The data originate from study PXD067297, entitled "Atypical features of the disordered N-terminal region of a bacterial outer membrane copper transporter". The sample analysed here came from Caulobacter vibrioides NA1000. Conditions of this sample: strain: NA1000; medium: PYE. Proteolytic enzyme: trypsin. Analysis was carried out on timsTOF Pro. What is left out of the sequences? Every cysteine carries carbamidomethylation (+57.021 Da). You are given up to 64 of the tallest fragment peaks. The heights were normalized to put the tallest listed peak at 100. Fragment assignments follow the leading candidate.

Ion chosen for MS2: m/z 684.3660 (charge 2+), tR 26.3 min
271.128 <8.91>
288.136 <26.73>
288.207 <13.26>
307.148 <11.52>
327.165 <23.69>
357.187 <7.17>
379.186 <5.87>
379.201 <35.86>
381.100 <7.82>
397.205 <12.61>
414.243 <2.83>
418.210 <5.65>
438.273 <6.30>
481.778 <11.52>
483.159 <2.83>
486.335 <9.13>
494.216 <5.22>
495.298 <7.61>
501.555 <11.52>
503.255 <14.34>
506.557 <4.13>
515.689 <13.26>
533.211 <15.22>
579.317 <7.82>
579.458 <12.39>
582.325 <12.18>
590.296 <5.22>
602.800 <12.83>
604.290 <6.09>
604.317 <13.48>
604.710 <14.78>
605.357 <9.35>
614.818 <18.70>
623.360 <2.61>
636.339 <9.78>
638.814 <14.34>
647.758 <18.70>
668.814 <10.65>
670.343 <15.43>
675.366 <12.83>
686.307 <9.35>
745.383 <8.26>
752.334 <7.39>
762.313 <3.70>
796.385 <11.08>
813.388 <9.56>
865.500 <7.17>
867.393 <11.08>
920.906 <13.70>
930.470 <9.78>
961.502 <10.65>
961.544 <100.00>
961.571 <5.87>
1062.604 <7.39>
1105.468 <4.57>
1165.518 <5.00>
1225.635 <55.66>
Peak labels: {"438.273": "y4", "495.298": "y5 +G", "623.360": "y6 +Q", "961.544": "y10", "1062.604": "y11 +T", "745.383": "b8", "930.470": "b10 +QG", "288.136": "b3-H2O", "675.366": "precursor-H2O^2+", "327.165": "int(ATPG)"}
Interpretation: FSATPGAIQGPPPK [probable]
Molecular formula: C63H98N16O18 | Calculated mass: 1366.7245 Da | Precursor mass error: -5.2 ppm | Share of listed intensity explained: 28% | Backbone bonds with an ion: 5 of 13 | Protein match: Alpha-methylacyl-CoA racemase (CCNA_01917, A0A0H3C7Q8) | Observed mass: 1366.717 Da